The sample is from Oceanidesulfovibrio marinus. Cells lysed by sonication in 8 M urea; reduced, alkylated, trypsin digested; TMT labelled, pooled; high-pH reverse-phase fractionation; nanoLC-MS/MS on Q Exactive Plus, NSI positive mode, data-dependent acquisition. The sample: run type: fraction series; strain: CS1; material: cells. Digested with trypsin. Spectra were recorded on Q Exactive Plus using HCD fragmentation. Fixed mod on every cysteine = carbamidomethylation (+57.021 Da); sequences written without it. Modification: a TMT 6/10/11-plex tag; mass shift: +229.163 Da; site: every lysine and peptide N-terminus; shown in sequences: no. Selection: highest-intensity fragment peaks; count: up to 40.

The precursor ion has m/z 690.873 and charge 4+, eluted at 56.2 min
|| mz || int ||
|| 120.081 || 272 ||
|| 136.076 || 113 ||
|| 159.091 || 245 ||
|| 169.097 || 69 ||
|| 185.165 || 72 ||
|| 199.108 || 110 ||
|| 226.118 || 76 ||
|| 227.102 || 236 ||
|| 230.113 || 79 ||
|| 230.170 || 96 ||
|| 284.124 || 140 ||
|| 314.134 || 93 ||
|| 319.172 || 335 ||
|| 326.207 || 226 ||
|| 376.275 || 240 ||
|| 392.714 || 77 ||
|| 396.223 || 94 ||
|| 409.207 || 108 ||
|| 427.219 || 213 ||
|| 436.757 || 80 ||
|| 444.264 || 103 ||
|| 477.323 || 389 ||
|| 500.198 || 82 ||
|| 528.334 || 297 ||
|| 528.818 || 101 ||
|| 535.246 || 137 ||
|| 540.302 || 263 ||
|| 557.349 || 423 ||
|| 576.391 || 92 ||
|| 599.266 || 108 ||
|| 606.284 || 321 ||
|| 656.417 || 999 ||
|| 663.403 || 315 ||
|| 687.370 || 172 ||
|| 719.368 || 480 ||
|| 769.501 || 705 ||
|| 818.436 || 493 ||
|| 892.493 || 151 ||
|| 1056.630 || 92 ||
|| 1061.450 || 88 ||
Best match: DVLVIPEGSEVSFNNIVLATDGSR 0.90
Modifications: only the fixed ones | Calculated mass: 2759.4544 Da | Intensity explained: 57% | Bonds covered: 9 of 23 | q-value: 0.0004 | From protein: Universal stress protein (DQK91_15410, A0A6P1ZFV4) | Residues: 137-160 | Protein's organism: Oceanidesulfovibrio marinus | Observed mass: 2759.463 Da | Order not fixed by the main ion series: D1-V2, P6-I16, T20-D21, G22-R24
Ion assignments:
Imm-F	120.081
int. PE-CO	199.108
int. PE	227.102
tag ion	230.170
int. PEG	284.124
y3	319.172
b2	444.264
int. PEGSE	500.198
y5	535.246
b3	557.349
int. PEGSEV	599.266
y6	606.284
b4	656.417
y7	719.368
b5	769.501
y8	818.436